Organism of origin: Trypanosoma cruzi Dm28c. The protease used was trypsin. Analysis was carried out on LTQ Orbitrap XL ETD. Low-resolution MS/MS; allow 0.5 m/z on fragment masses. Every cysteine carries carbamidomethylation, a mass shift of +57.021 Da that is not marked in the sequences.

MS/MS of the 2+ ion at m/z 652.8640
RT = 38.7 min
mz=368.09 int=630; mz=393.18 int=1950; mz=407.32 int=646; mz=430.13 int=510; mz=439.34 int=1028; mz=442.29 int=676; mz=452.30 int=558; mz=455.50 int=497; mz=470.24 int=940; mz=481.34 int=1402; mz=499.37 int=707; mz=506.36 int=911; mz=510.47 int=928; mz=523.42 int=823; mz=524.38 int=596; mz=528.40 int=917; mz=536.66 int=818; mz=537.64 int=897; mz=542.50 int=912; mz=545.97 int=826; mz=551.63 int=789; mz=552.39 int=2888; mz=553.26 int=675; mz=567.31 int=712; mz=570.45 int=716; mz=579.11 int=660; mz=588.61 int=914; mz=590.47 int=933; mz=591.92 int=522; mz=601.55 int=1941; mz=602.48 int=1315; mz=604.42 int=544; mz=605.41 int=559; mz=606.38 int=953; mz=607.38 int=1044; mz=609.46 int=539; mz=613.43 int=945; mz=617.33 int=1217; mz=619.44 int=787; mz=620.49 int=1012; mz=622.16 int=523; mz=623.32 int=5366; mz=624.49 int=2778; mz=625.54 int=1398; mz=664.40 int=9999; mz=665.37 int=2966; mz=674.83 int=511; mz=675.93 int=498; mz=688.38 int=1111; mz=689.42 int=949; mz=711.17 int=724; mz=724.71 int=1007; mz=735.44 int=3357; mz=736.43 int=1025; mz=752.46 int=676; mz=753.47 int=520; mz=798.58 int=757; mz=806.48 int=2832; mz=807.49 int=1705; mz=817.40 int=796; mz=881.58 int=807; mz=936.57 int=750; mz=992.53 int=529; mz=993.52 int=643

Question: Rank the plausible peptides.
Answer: GAIASVAAPPPPEK
Conf.: confident, 99%

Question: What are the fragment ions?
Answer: y4-H2O+ at 452.30; y4+ at 470.24; b6-H2O+ at 481.34; b6+ at 499.37; b7-H2O+ at 552.39; b7-H2O+ isotope at 553.26; y5+ at 567.31; b7+ at 570.45; b8-H2O+ at 623.32; b8-H2O+ isotope at 624.49; y6+ at 664.40; y6+ isotope at 665.37; y7+ at 735.44; y7+ isotope at 736.43; y8+ at 806.48; y8+ isotope at 807.49; b10-H2O+ at 817.40; y10+ at 992.53

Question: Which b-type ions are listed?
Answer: b6 and b7.

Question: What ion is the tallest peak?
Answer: m/z 664.40 is labelled y6+, which refers to the last 6 residues (PPPPEK), charge 1+.